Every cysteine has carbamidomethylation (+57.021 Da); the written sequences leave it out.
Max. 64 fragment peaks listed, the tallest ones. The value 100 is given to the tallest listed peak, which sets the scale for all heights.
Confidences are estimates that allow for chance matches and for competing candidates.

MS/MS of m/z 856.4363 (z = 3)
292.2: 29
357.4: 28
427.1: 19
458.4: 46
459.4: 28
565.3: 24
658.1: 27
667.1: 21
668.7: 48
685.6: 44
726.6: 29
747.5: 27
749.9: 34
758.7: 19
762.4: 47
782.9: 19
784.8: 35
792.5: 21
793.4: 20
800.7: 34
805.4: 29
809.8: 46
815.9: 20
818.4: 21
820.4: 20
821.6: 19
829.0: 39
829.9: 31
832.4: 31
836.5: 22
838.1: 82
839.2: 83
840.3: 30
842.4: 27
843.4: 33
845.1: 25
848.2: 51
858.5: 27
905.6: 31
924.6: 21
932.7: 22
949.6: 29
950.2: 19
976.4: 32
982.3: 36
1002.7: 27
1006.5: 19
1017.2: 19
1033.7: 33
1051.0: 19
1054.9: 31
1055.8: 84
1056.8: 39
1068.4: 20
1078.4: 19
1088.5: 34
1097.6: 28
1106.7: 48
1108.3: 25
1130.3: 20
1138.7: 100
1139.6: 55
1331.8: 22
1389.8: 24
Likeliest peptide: YQTGDVKLPDDVGETTYQVTPLK (0.99)
PTMs: none
Chemical formula: C114H179N27O40
Theoretical neutral mass: 2566.2803 Da
Mass error: +2.6 ppm
Intensity explained: 31%
Cleavages seen: 10 of 22
Residues whose order the peaks leave open: Y1-Q2, G4-D5, V6-K7, P9-V12, G13-T15, T16-Y17, Q18-V19, P21-K23
Matched peaks:
y21++ 1138.7
b19++ 1055.8
y12++ or y18+++ 668.7
b15++ 809.8
y4 458.4
y6 685.6
y20++ 1088.5
b8 905.6
y15++ 832.4
b2 292.2
y8 949.6
y3 357.4
b5 565.3
b12 1331.8
y8-NH3 932.7
b7 792.5

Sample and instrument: Digestion protease: trypsin. Instrument | LTQ Orbitrap Elite. Fragment masses are of low resolution, good to about 0.5 m/z.